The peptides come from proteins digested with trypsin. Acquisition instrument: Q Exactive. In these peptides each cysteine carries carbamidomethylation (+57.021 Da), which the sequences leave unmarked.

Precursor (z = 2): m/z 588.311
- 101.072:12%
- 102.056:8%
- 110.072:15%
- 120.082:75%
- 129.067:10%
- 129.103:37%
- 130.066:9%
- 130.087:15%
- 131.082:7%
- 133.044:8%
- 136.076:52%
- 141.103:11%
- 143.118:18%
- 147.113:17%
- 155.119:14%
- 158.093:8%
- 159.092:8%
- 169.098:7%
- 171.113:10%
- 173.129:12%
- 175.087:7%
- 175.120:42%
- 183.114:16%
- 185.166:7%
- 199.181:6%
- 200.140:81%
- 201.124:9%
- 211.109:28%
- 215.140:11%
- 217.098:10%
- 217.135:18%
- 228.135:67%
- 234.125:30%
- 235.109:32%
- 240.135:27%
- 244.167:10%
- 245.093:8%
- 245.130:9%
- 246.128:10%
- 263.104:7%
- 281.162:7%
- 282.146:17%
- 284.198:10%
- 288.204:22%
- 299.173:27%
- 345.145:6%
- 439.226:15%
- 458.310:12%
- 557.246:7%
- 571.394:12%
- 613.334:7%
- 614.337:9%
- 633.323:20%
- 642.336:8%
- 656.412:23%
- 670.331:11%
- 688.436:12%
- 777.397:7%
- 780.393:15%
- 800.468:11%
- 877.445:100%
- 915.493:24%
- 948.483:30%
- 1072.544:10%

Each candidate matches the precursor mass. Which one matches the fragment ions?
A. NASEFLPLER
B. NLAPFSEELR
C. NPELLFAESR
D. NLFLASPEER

B, namely NLAPFSEELR. b and y ions matched in the spectrum: 1 for A, 9 for B, 1 for C and 3 for D.

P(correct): 99%
Peaks accounted for:
877.445  y7
200.140  a2
120.082  imm. F
228.135  b2
175.120  y1
235.109  internal-FS
948.483  y8
211.109  b2-NH3
299.173  b3
288.204  y2
633.323  y5
217.135  internal-PF-CO
282.146  b3-NH3
780.393  y6
439.226  y7++
141.103  internal-AP-CO
217.098  internal-FS-H2O
245.130  internal-PF
102.056  imm. E
158.093  y1-NH3
281.162  b3-H2O
169.098  internal-AP